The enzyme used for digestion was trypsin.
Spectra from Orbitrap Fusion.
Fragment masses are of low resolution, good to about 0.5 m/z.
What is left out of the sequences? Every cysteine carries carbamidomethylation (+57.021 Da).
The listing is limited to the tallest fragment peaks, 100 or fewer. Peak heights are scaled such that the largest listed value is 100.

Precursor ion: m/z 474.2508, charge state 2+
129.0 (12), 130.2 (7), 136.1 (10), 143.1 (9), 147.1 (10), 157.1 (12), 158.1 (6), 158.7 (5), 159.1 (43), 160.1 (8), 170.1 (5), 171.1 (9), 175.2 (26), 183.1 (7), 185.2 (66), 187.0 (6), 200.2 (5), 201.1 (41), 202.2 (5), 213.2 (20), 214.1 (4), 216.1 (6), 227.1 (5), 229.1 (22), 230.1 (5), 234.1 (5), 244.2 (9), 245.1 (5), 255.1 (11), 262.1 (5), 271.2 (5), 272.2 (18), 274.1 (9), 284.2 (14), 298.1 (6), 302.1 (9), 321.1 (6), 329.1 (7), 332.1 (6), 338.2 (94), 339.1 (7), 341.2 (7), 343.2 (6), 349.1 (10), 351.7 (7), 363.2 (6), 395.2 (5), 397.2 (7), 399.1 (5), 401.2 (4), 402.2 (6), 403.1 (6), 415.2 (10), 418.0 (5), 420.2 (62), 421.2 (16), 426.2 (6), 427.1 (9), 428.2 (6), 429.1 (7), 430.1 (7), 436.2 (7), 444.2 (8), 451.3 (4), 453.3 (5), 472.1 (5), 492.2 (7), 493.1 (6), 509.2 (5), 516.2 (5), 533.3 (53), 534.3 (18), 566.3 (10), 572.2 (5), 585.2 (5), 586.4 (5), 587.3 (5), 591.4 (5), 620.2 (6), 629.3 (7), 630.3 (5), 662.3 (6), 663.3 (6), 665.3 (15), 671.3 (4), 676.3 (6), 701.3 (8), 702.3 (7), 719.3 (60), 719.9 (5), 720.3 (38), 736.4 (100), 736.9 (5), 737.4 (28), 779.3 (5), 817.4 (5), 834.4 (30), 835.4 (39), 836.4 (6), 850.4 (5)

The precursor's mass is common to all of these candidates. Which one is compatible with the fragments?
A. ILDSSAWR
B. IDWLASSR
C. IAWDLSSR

Candidate B: IDWLASSR. Count of matched b and y ions: 7 for A, 10 for B and 6 for C.

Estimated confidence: secure, 99%
Annotation: y1-H2O 157.1, imm(W) 159.1, y1 175.2, a2 201.1, b2 229.1, y2-H2O 244.2, y2 262.1, y3-NH3 332.1, y3 349.1, b3-H2O 397.2, y4-H2O 402.2, b3 415.2, y4 420.2, y4 M+1 421.2, y5-NH3 516.2, y5 533.3, y5 M+1 534.3, y6-H2O 701.3, y6 719.3, y7-NH3 817.4, y7 834.4